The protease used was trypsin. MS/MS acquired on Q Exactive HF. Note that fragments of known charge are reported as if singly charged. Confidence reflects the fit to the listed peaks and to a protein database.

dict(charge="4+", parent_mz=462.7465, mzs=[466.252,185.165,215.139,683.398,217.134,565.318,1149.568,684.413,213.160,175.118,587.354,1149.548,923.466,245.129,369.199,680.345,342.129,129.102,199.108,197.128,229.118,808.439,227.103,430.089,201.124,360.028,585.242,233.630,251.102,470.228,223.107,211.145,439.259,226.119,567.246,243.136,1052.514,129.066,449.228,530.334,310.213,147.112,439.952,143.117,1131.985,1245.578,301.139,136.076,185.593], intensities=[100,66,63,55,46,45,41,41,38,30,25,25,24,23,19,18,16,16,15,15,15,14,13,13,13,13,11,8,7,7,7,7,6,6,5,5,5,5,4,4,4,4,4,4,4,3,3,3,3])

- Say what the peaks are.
  y1 +R (175.118); y3 +GH (369.199); y4 +P (466.252); y4++ (233.630); y5 +V (565.318); y6 +D (680.345); y7 +K (808.439); y8 +D (923.466); y9 +E (1052.514); y10 +P (1149.568); b2 +LV (213.160); y4-NH3 (449.228); a2 (185.165); int VP (197.128); int PE-CO (199.108); int VE-CO (201.124); int IP (211.145); int EI-CO (215.139); int PF-CO (217.134); int PE (227.103); int VE (229.118); int EI (243.136); int PF (245.129); int PED (342.129); int PEDK (470.228)

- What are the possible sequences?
  LVEIPFPEDKDVPGHR (confidence 0.99)

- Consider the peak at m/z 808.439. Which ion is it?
  The ion at m/z 808.439 is y7, corresponding to the last 7 residues (KDVPGHR), charge 1+.

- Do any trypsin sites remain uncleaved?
  After K10; 1 in total.

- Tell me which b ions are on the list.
  b2.